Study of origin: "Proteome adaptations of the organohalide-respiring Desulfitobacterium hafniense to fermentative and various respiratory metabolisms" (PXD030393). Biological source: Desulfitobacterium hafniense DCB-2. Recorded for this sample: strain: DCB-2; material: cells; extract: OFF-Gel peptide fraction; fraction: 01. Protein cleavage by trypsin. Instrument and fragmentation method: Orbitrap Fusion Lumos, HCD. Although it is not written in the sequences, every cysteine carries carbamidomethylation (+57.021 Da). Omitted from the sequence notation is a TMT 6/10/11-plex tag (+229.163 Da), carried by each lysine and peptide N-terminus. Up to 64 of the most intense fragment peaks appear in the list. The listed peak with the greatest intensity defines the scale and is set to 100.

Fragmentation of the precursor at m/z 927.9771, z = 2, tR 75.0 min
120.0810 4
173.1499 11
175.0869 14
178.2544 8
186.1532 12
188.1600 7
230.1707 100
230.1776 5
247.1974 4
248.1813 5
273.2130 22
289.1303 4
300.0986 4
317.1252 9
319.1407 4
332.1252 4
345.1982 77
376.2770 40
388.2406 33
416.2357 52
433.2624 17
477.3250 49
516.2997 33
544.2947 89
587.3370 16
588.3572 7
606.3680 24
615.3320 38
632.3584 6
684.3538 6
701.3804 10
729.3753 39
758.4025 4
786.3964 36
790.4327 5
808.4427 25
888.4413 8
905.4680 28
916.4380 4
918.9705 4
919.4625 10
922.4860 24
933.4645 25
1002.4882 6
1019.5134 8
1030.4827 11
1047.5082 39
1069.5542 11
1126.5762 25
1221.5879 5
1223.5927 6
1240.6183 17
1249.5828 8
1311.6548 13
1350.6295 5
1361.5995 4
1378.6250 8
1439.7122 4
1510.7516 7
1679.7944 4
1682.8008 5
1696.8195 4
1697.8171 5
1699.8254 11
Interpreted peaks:
230.1707 intact tag
544.2947 b3+
345.1982 b1+
416.2357 b2+
477.3250 y2+
376.2770 y1+
729.3753 b5+
1047.5082 b8+
615.3320 b4+
786.3964 b6+
388.2406 a2+
516.2997 a3+
905.4680 a7+
933.4645 b7+
808.4427 y4+
1126.5762 y7+
922.4860 y5+
606.3680 y3+
1240.6183 y8+
587.3370 a4+
1311.6548 y9+
1069.5542 y6+
1030.4827 b8-NH3+
919.4625 precursor-NH3++
701.3804 a5+
317.1252 int. NW(ox)
1249.5828 b9+
1019.5134 a8+
1378.6250 b10+
588.3572 y3-H2O+
1510.7516 y11+
1223.5927 y8-NH3+
1221.5879 a9+
1350.6295 a10+
790.4327 y4-H2O+
1361.5995 b10-NH3+
332.1252 int. W(ox)E
289.1303 int. NW(ox)-CO
120.0810 imm. F
916.4380 b7-NH3+
319.1407 int. NGF
918.9705 precursor-H2O++
1439.7122 y10+
758.4025 a6+
Top hit: DAQANGFNW(ox)ETK, 90%
Formula: C76[13C]8H125N19[15N]2O26
Theoretical neutral mass: 1853.9314 Da
Matched intensity: 85%
Cleavages seen: 11 of 11
Source protein: Peptidoglycan-binding LysM (Dhaf_2242, B8FSR2)
Location: 210-221
Measured neutral mass: 1853.940 Da
Residues the ladder does not order: none